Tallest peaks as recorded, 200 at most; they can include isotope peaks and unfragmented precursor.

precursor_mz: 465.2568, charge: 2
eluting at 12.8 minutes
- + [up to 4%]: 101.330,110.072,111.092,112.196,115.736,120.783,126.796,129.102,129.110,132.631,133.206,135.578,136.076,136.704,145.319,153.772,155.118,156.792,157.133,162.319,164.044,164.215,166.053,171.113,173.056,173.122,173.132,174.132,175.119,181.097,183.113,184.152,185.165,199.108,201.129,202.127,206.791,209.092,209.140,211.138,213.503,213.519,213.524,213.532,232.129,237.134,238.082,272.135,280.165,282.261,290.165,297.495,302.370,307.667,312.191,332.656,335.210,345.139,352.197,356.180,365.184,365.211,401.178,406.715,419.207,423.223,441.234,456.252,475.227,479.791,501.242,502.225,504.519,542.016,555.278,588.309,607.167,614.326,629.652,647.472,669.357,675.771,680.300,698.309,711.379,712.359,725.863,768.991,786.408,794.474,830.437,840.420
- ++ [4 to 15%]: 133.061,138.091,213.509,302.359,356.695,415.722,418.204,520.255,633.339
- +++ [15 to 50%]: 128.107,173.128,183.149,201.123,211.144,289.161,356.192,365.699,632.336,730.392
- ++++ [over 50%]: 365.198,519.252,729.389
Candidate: VTPLTENR
Probability correct: 99%
Mods: none | Molecular formula: C39H68N12O14 | Share of listed intensity explained: 85% | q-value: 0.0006
Fragment matches:
m/z 171.113: internal TP-CO
m/z 173.128: a2
m/z 174.132: a2 isotope
m/z 175.119: y1
m/z 181.097: internal TP-H2O
m/z 183.113: b2-H2O
m/z 183.149: internal PL-CO
m/z 184.152: internal PL-CO isotope
m/z 199.108: internal TP
m/z 201.123: b2
m/z 202.127: b2 isotope
m/z 211.144: internal PL
m/z 272.135: y2-NH3
m/z 280.165: b3-H2O
m/z 289.161: y2
m/z 290.165: y2 isotope
m/z 307.667: y5-H2O++
m/z 312.191: internal TPL
m/z 345.139: internal TEN
m/z 356.192: y6-H2O++
m/z 356.695: y6-H2O++ isotope
m/z 365.198: y6++
m/z 365.699: y6++ isotope
m/z 401.178: y3-NH3
m/z 406.715: y7-H2O++
m/z 415.722: y7++
m/z 418.204: y3
m/z 419.207: y3 isotope
m/z 441.234: internal PLTE
m/z 456.252: parent-H2O++
m/z 501.242: y4-H2O
m/z 502.225: y4-NH3
m/z 519.252: y4
m/z 520.255: y4 isotope
m/z 555.278: internal PLTEN
m/z 614.326: y5-H2O
m/z 632.336: y5
m/z 633.339: y5 isotope
m/z 711.379: y6-H2O
m/z 712.359: y6-NH3
m/z 729.389: y6
m/z 730.392: y6 isotope
m/z 830.437: y7

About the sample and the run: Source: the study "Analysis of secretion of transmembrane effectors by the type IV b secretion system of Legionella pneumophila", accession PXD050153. The analysed material came from Legionella pneumophila. Peptides were produced with trypsin as the protease. Mass spectrometer Q Exactive, fragmentation HCD.